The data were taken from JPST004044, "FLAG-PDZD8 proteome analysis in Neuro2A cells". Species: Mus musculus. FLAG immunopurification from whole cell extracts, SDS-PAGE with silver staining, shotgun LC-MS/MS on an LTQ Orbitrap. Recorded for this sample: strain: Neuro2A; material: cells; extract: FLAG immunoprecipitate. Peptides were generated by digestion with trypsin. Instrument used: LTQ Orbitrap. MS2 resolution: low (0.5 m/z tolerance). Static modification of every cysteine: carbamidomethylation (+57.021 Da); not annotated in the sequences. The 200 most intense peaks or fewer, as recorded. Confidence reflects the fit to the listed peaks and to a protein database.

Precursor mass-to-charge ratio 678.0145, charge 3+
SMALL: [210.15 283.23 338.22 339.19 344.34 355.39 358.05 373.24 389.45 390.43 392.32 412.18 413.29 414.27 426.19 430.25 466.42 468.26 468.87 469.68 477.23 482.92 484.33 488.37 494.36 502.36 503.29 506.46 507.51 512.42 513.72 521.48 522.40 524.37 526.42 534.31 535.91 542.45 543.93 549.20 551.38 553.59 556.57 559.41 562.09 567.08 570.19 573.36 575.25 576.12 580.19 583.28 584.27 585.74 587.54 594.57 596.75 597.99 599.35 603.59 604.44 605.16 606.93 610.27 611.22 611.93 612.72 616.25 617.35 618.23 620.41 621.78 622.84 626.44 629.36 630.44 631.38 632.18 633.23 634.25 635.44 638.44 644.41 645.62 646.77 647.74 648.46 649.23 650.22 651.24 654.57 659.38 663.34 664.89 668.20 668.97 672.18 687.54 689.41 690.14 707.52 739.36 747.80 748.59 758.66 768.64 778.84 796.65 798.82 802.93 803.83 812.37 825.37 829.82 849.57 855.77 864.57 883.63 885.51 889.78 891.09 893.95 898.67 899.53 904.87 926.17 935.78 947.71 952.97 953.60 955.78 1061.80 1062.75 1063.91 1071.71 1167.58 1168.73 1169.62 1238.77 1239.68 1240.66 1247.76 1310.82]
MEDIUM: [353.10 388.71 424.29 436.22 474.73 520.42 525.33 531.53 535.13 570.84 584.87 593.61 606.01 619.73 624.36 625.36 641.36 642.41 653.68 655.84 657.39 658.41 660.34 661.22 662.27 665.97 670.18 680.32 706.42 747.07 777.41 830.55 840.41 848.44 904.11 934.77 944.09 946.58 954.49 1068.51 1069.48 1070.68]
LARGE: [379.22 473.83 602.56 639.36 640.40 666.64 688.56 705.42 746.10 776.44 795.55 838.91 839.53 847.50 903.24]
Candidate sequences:
1) QVKSVDQGEDVAAGKQSSAK, probability 99%
Precursor error: -0.8 ppm
Cleavages seen: 13 of 19
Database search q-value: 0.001
Protein: PDZ domain-containing protein 8 (Pdzd8, B9EJ80)
Protein positions: 628-647
Organism: Mus musculus
Precursor neutral mass: 2031.022 Da
Ion assignments: 392.32 y4; 648.46 y6; 705.42 y7; 776.44 y8; 388.71 y8++; 847.50 y9; 424.29 y9++; 946.58 y10; 473.83 y10++; 531.53 y11++; 624.36 y13++; 688.56 y14++; 746.10 y15++; 795.55 y16++; 838.91 y17++; 903.24 y18++; 602.56 y18+++; 657.39 b6; 639.36 b6-H2O; 954.49 b9-NH3; 934.77 b19-H2O++; 706.42 y7 M+1; 777.41 y8 M+1; 848.44 y9 M+1; 947.71 y10 M+1